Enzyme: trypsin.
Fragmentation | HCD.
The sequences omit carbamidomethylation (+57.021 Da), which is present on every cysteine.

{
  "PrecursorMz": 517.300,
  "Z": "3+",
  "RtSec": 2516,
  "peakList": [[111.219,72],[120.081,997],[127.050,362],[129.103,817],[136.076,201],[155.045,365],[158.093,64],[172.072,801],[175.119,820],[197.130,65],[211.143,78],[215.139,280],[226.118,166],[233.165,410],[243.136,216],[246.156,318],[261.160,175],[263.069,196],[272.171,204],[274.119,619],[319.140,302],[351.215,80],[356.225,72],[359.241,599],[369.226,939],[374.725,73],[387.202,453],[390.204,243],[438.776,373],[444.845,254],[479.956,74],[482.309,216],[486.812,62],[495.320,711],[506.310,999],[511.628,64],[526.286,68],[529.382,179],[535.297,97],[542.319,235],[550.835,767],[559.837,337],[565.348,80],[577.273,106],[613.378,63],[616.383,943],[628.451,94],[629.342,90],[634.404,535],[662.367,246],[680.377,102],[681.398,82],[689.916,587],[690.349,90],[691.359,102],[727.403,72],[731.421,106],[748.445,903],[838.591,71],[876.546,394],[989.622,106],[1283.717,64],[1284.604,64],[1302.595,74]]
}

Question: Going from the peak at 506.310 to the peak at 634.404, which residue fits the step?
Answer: With a residue mass of 128.095, lysine (K) matches the gap of 128.094.

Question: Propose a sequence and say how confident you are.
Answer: GNFLEIKNKFLAR
Conf.: 99%
Alternative assignments: -

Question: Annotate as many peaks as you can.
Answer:
- imm(F), 120.081
- b2-NH3, 155.045
- y1-NH3, 158.093
- b2, 172.072
- y1, 175.119
- int(LE-CO), 215.139
- int(FL-CO), 233.165
- int(LE), 243.136
- y2, 246.156
- int(FL), 261.160
- b3, 319.140
- y3, 359.241
- y6(2+), 374.725
- int(FLE), 390.204
- y7(2+), 438.776
- y8(2+), 495.320
- y4, 506.310
- precursor-NH3(3+), 511.628
- y9-H2O(2+), 550.835
- y9(2+), 559.837
- y10(2+), 616.383
- y5, 634.404
- y11-NH3(2+), 681.398
- y11(2+), 689.916
- y6-NH3, 731.421
- y6, 748.445
- y7, 876.546
- y8, 989.622
Probably co-isolated: QREYLLDM[+15.9949]IPPR, 3+, precursor 516.27. Ions: y2 272.171, y3 369.226, y4 482.309, b4 577.273, y5 629.342